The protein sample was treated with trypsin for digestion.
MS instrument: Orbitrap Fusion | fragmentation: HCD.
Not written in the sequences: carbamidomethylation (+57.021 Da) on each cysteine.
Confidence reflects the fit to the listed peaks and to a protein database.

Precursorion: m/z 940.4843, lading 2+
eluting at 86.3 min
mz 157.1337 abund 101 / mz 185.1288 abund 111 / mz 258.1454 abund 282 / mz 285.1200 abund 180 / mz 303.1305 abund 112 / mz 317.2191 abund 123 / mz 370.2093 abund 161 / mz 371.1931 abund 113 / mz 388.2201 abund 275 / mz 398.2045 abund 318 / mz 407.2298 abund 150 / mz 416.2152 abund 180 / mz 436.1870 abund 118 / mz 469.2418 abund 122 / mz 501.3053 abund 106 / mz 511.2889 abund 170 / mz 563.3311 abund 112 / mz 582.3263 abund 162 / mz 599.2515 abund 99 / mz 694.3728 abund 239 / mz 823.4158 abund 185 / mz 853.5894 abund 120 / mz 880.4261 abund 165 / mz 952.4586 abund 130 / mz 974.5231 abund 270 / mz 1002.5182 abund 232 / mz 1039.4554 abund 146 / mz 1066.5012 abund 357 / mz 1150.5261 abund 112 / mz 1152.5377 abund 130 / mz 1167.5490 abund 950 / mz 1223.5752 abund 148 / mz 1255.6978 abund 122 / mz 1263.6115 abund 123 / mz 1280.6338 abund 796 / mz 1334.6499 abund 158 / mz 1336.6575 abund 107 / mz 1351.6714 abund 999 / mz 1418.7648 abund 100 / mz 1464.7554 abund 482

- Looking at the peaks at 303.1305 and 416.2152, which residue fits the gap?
  The residue matching the gap of 113.0847 is leucine or isoleucine (L/I), residue mass 113.0841.

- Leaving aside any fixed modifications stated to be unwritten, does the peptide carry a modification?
  No, nothing to report.

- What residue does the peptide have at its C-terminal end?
  K, that is, lysine.

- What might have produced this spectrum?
  1. GTSGLLALTNEEMRPYK [0.99]

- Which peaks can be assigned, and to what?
  407.2298 -> y3, 563.3311 -> y4, 694.3728 -> y5, 823.4158 -> y6, 952.4586 -> y7, 1066.5012 -> y8, 1167.5490 -> y9, 1280.6338 -> y10, 1351.6714 -> y11, 1464.7554 -> y12, 303.1305 -> b4, 416.2152 -> b5, 1150.5261 -> y9-17, 1263.6115 -> y10-17, 1334.6499 -> y11-17, 285.1200 -> b4-18, 398.2045 -> b5-18, 511.2889 -> b6-18, 582.3263 -> b7-18, 388.2201 -> a5, 157.1337 -> internal LA-28, 185.1288 -> internal LA, 258.1454 -> internal SGL
Further peaks fit a co-eluting peptide: QRYWGTPIPALYCEK [z=2] - 436.1870 -> y3, 599.2515 -> y4, 880.4261 -> y7, 1002.5182 -> b8